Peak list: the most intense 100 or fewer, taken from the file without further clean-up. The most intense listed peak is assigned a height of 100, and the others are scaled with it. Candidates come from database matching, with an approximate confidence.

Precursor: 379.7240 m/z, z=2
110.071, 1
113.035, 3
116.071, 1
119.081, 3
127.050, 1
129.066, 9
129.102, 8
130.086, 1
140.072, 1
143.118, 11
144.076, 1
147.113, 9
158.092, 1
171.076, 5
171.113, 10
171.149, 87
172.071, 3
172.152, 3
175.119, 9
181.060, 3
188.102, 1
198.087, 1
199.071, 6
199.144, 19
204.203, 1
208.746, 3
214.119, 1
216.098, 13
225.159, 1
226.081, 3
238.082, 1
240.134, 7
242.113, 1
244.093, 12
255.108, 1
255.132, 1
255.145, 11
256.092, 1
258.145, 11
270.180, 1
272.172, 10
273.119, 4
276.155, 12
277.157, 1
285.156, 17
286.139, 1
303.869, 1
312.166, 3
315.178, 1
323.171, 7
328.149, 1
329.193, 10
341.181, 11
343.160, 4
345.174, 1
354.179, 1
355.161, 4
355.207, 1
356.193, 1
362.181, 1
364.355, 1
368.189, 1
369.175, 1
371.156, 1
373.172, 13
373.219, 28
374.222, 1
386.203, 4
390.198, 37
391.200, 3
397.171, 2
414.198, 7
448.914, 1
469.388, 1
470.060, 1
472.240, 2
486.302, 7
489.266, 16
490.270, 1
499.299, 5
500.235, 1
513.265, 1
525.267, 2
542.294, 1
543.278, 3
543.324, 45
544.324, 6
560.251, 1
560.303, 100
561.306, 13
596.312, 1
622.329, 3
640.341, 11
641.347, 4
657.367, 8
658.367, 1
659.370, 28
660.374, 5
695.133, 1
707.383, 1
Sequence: VVAVNEK
Probability correct: 0.99
Mods: none | Mass error: +0.1 ppm | Bond coverage: 6 of 6 | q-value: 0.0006 | Taxon: Homo sapiens | Order taken from the database: none
Labelled peaks:
129.102 y1-H2O
130.086 y1-NH3
143.118 VA-CO internal
147.113 y1
171.113 VA internal
171.149 a2
172.152 a2 13C
199.144 b2
214.119 VN internal
226.081 NE-H2O internal
244.093 NE internal
258.145 y2-H2O
270.180 b3
276.155 y2
277.157 y2 13C
285.156 AVN internal
343.160 VNE internal
373.172 y3-NH3
390.198 y3
391.200 y3 13C
414.198 AVNE internal
472.240 y4-NH3
489.266 y4
490.270 y4 13C
542.294 y5-H2O
543.278 y5-NH3
560.303 y5
561.306 y5 13C
659.370 y6
660.374 y6 13C
Looks chimeric with: TNGITPR, 2+, precursor 379.71. Ions: y1 175.119, b2 216.098, y2 272.172, b3 273.119, y3 373.219, b4 386.203, y4 486.302, y5 543.324, y6 657.367

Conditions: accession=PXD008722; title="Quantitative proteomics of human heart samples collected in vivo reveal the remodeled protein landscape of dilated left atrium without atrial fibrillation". The sample was taken from Homo sapiens. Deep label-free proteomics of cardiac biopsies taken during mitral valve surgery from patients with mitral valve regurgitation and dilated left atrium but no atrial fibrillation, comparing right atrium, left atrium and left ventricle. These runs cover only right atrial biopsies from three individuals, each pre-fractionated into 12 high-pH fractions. Enzyme used for proteolysis: trypsin. Run on Q Exactive, fragmented with HCD.